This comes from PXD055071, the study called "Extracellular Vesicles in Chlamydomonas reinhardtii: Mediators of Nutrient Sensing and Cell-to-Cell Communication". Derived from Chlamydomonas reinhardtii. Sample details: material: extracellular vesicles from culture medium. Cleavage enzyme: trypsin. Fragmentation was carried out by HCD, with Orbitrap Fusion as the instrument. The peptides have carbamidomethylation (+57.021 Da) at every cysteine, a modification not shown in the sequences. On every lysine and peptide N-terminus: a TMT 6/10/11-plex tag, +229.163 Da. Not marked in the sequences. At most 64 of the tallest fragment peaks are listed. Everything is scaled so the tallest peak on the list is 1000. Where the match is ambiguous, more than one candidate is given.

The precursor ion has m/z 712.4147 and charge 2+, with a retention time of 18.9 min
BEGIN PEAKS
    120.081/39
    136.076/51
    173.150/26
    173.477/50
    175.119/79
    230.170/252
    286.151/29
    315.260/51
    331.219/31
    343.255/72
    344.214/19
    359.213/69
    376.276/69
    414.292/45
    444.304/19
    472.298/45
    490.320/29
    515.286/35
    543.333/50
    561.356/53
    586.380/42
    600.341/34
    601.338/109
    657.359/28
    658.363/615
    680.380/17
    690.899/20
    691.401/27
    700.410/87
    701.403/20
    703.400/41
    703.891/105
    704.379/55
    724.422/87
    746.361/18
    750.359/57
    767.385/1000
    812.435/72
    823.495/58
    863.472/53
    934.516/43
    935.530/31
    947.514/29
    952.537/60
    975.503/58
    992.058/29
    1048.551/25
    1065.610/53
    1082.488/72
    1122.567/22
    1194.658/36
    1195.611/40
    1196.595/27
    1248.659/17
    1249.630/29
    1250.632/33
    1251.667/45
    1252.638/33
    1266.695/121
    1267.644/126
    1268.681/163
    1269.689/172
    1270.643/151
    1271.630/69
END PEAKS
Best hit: EIEVYANK (99%)
Error: +1.7 ppm
Intensity explained: 26%
Precursor neutral mass: 1422.815 Da
Peak assignments: 376.276 = y1, 490.320 = y2, 561.356 = y3, 724.422 = y4, 823.495 = y5, 952.537 = y6, 1065.610 = y7, 359.213 = b1, 472.298 = b2, 601.338 = b3, 700.410 = b4, 863.472 = b5, 934.516 = b6, 1048.551 = b7, 331.219 = a1, 444.304 = a2, 703.400 = p-H2O^2, 703.891 = p-NH3^2, 136.076 = Imm-Y, 230.170 = cleaved tag